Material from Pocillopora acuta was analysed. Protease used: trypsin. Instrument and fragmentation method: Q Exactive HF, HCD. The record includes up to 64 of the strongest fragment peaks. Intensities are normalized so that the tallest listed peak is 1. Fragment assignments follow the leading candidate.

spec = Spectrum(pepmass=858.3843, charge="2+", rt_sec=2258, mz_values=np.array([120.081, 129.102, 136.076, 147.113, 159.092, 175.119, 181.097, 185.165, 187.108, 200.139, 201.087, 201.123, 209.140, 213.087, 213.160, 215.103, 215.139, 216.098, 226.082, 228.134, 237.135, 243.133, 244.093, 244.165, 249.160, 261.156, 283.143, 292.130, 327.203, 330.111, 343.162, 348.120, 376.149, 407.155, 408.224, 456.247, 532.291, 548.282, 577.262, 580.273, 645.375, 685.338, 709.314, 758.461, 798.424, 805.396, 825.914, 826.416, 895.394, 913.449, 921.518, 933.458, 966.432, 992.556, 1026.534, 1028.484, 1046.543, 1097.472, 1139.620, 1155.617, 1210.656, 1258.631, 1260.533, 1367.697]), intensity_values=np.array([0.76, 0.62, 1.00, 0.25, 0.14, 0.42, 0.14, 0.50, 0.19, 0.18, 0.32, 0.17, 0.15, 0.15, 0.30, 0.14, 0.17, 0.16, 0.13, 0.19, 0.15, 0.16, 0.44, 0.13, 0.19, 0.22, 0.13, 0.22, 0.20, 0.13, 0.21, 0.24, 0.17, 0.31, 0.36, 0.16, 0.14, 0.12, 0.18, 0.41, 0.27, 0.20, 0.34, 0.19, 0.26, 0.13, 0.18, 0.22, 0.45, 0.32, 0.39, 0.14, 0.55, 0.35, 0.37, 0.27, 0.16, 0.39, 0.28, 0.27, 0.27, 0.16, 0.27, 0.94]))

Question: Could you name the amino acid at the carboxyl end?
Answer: Lysine, K.

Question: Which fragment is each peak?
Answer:
147.113 → y1
261.156 → y3
408.224 → y4
580.273 → y6
709.314 → y7
895.394 → y8
966.432 → y9
1097.472 → y10
1260.533 → y11
213.160 → b2
327.203 → b3
456.247 → b4
129.102 → y1-H2O
187.108 → y2-NH3
185.165 → a2
343.162 → int VNE
407.155 → int NEY
120.081 → F immonium
136.076 → Y immonium
159.092 → W immonium

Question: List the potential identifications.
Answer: LVNEYMAWEGDFGGK (prob. 0.90)

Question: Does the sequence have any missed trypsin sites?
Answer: It has none.